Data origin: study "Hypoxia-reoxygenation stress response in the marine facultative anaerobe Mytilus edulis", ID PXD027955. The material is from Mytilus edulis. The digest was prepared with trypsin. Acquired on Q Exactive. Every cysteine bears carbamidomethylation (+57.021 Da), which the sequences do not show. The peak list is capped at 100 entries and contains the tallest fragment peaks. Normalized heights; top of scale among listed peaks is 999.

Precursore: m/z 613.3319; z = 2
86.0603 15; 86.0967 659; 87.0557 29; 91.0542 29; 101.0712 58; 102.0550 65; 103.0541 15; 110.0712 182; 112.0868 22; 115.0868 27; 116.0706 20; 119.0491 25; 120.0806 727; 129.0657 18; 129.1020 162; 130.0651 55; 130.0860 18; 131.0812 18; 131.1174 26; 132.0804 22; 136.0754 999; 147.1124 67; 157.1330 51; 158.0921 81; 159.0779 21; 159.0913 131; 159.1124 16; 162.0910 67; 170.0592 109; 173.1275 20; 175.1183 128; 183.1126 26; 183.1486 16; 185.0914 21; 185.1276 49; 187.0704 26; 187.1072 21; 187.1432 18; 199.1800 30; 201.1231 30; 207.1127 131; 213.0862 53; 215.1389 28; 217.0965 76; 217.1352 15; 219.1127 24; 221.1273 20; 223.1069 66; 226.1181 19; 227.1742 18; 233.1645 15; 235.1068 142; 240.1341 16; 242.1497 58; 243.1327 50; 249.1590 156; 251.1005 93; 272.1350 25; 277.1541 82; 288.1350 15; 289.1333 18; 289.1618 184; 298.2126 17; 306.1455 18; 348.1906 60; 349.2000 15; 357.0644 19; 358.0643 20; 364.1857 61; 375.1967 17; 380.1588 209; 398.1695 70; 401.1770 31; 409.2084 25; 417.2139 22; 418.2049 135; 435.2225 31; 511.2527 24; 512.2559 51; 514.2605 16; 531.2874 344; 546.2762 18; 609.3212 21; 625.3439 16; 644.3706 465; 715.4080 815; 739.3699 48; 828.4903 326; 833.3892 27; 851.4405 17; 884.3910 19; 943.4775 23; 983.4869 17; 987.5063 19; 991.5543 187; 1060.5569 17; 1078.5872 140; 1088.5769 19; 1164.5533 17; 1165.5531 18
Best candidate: FSYLAIIEGGR - confident, 99%
Theoretical neutral mass: 1224.6503 Da; Precursor error: -0.8 ppm; Intensity explained: 78%; Bond coverage: 9 of 10; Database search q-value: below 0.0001; Source protein: protein-tyrosine-phosphatase (MEDL_45482, A0A8S3TGL1); Protein positions: 281-291; Residues the ladder does not order: none
Identified fragments:
y(1)	175.12
y(3)	289.16
y(4)	418.20
y(5)	531.29
y(6)	644.37
y(7)	715.41
y(8)	828.49
y(9)	991.55
y(10)	1078.59
b(2)	235.11
b(3)	398.17
b(4)	511.25
y(1)-NH3	158.09
y(3)-NH3	272.14
y(4)-NH3	401.18
y(5)-NH3	514.26
y(7)-H2O^2+	349.20
b(2)-H2O	217.10
b(3)-H2O	380.16
a(2)	207.11
int. LA-CO	157.13
int. EG-CO	159.08
int. LA	185.13
int. EG	187.07
int. II-CO	199.18
int. IE-CO	215.14
int. SY-CO	223.11
int. II	227.17
int. IE	243.13
int. YL-CO	249.16
int. SY	251.10
int. YL	277.15
int. LAI	298.21
int. YLA	348.19
int. SYL	364.19
int. SYLA	435.22
Imm-L/I	86.10
Imm-E	102.06
Imm-R-NH3	112.09
Imm-F	120.08
Imm-Y	136.08